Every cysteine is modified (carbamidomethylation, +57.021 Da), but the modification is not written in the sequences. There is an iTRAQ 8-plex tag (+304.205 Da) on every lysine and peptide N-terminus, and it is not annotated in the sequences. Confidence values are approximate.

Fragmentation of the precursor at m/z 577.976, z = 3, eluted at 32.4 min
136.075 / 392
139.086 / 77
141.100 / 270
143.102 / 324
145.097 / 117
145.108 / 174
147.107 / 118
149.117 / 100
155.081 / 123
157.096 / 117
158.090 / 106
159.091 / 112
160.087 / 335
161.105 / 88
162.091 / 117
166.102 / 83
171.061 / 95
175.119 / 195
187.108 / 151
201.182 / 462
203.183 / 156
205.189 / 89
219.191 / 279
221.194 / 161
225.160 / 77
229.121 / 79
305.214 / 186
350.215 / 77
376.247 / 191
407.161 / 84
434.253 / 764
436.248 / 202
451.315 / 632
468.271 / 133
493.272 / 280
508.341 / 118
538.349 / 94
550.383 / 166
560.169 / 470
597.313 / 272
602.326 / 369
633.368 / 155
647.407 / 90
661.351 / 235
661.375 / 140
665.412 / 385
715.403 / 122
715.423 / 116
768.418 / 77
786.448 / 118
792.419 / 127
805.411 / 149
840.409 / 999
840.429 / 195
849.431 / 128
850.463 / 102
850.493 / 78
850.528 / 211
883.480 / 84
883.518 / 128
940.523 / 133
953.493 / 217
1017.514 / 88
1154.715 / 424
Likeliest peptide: MGPAMGPALGAGIER 0.99
Elemental formula: C67[13C]7H126N21[15N]O21S2; Theoretical neutral mass: 1730.9115 Da; Explained intensity: 19%; Bond coverage: 9 of 14; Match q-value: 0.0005; Taxon: Mus musculus; Precursor neutral mass: 1730.906 Da; Stretches of unproven order: P3-A4, G10-E14
Peak labels: y1 = 175.12; y6 = 602.33; y7 = 715.40; y8 = 786.45; y10 = 940.52; b1 = 436.25; b2 = 493.27; b4 = 661.38; b5 = 792.42; b6 = 849.43; b8 = 1017.51; y1-NH3 = 158.09; y4-NH3²⁺ = 229.12; a4 = 633.37; whole tag = 305.21

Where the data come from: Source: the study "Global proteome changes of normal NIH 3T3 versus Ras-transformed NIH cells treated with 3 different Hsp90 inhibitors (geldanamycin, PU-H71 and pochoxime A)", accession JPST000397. Derived from Mus musculus. Recorded for this sample: material: cultured fibroblast cells; time: 24 h treatment; medium: DMEM with 10% fetal bovine serum; mixed in run: normal NIH-3T3 and Ras-transformed NIH-3T3 cells treated with vehicle (DMSO), geldanamycin, PU-H71 or pochoxime A. The peptides come from proteins digested with trypsin. Acquisition was done on TripleTOF 5600.